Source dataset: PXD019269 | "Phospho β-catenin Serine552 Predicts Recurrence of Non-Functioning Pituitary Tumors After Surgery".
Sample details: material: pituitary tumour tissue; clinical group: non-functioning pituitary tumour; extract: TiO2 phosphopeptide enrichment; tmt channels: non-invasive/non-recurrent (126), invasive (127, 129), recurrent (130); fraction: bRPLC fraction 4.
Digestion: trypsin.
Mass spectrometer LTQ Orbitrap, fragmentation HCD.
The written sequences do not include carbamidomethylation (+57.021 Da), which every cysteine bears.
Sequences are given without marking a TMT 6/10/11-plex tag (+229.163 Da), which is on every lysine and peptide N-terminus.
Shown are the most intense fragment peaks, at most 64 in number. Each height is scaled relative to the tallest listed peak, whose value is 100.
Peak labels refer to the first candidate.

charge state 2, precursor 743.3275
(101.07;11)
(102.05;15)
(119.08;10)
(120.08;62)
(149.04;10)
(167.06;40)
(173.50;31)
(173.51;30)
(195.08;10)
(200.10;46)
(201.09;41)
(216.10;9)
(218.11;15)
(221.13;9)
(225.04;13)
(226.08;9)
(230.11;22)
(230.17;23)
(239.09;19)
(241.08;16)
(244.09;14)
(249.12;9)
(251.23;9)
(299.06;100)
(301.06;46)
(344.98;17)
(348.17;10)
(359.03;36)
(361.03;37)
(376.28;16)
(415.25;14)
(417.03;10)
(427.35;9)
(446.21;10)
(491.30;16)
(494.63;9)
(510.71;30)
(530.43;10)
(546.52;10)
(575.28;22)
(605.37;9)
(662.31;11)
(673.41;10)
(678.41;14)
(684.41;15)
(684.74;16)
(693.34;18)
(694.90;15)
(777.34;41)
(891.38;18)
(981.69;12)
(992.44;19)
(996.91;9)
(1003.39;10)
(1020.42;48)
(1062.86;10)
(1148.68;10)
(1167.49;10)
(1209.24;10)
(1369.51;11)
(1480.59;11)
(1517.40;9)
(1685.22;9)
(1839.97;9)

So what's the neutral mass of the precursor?
From (m/z − 1.00728) × 2 we get 1484.640 Da.

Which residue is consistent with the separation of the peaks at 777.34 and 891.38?
The interval measures 114.04 and matches asparagine (N), residue mass 114.04.

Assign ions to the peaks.
218.11: y2 +QA | 415.25: b2 +AN | 575.28: b3 +C | 662.31: b4 +S | 777.34: b5 +D | 891.38: b6 +N | 1020.42: b7 +E | 1167.49: b8 +F | 200.10: y2-H2O | 201.09: y2-NH3 | 1003.39: b7-NH3 | 992.44: a7 | 101.07: imm Q | 102.05: imm E | 120.08: imm F | 230.17: cleaved tag

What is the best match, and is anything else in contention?
ANCSDNEFTQA
Probability: 99%

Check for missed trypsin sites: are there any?
Missed cleavages: none.

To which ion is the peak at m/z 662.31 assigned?
Ion: b4. m/z: 662.31. Corresponds to the first 4 residues (ANCS), charge 1+.

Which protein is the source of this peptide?
MICOS complex subunit MIC60 (IMMT, Q16891), residues 601 to 611.